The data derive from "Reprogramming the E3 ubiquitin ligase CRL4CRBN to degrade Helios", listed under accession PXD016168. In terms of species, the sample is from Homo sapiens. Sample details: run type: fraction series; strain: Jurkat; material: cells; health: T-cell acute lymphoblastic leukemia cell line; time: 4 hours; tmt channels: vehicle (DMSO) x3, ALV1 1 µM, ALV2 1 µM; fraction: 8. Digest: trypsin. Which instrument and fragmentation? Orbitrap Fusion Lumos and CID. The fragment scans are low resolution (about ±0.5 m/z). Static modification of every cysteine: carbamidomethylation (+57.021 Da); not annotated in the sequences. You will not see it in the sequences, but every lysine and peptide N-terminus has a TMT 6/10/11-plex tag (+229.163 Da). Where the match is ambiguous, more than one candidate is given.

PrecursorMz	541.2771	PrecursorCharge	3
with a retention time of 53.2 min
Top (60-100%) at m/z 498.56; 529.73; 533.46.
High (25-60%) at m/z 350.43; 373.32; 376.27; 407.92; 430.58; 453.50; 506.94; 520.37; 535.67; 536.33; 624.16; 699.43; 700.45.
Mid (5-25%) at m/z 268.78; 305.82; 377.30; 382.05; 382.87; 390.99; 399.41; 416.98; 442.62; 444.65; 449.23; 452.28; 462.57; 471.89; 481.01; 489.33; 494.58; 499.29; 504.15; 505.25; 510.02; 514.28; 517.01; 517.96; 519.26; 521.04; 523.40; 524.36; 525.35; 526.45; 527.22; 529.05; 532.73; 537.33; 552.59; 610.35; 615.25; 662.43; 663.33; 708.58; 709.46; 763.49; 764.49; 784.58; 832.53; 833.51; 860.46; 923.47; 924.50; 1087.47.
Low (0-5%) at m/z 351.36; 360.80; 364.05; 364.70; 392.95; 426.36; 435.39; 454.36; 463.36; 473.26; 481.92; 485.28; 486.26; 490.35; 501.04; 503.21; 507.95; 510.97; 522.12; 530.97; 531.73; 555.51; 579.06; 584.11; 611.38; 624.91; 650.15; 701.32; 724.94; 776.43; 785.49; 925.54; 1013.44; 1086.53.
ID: MVTTTCYCK
Confidence in the match: high, 99%
Modified residues: only the fixed ones
Mass error: +0.9 ppm
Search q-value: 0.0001
Source protein: NF-X1-type zinc finger protein NFXL1 (NFXL1, Q6ZNB6)
Observed mass: 1620.809 Da
Order not shown by the fragments: M1-T4
Ions assigned: y2++ (268.78); y3++ (350.43); b5-H2O++ (373.32); y1 (376.27); y1 iso1 (377.30); y4++ (430.58); b6-H2O++ (453.50); b6++ (462.57); y5-H2O++ (471.89); y5++ (481.01); a3 (533.46); p-H2O+++ (535.67); y2 (536.33); y2 iso1 (537.33); b8++ (624.16); b4 (662.43); y3 (699.43); b5 (763.49); b6 (923.47); b7 (1086.53)